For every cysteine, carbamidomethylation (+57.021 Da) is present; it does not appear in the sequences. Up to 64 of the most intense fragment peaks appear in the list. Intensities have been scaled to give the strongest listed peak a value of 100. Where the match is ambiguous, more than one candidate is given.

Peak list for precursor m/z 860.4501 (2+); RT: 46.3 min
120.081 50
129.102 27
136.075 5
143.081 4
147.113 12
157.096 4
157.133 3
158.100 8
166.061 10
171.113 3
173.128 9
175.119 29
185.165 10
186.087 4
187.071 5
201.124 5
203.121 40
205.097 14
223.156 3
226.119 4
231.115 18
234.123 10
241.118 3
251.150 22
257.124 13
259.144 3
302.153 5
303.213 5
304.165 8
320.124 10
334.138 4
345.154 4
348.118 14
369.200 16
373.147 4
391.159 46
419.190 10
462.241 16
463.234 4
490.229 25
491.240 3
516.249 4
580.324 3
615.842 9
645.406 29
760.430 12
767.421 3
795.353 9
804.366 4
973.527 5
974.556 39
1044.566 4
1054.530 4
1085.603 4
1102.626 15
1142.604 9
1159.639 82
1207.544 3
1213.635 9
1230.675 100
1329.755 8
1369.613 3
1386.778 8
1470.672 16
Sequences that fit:
- ADFGVAGQLTDTQIKR (firm, 99%)
Modified residues: none
Theoretical neutral mass: 1718.8951 Da
Precursor error: -5.5 ppm
Matched intensity: 66%
Cleavages seen: 11 of 15
Measured neutral mass: 1718.886 Da
Interpreted peaks:
120.081 50 immonium F
129.102 27 GV-CO internal
136.075 5 ?
143.081 4 ?
147.113 12 ?
157.096 4 GV internal
157.133 3 ?
158.100 8 ?
166.061 10 ?
171.113 3 VA internal
173.128 9 ?
175.119 29 y1
185.165 10 ?
186.087 4 GQ internal
187.071 5 b2
201.124 5 ?
203.121 40 ?
205.097 14 FG internal
223.156 3 ?
226.119 4 ?
231.115 18 ?
234.123 10 ?
241.118 3 ?
251.150 22 ?
257.124 13 AGQ internal
259.144 3 ?
302.153 5 ?
303.213 5 y2
304.165 8 FGV internal
320.124 10 DFG internal
334.138 4 b3
345.154 4 ?
348.118 14 ?
369.200 16 ?
373.147 4 b4-H2O
391.159 46 b4
419.190 10 DFGV internal
462.241 16 ?
463.234 4 ?
490.229 25 b5
491.240 3 ?
516.249 4 ?
580.324 3 y10++
615.842 9 y11++
645.406 29 y5
760.430 12 y6
767.421 3 y14++
795.353 9 ?
804.366 4 ?
973.527 5 ?
974.556 39 y8
1044.566 4 ?
1054.530 4 ?
1085.603 4 y9-NH3
1102.626 15 y9
1142.604 9 y10-NH3
1159.639 82 y10
1207.544 3 ?
1213.635 9 ?
1230.675 100 y11
1329.755 8 y12
1369.613 3 ?
1386.778 8 y13
1470.672 16 ?

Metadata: The sample is from Homo sapiens. Conditions of this sample: clinical group: rheumatoid arthritis; material: CD14+ monocytes; treatment: tocilizumab; time: 4 months; method: LC-MS/MS Q Exactive. The fragmentation method was HCD.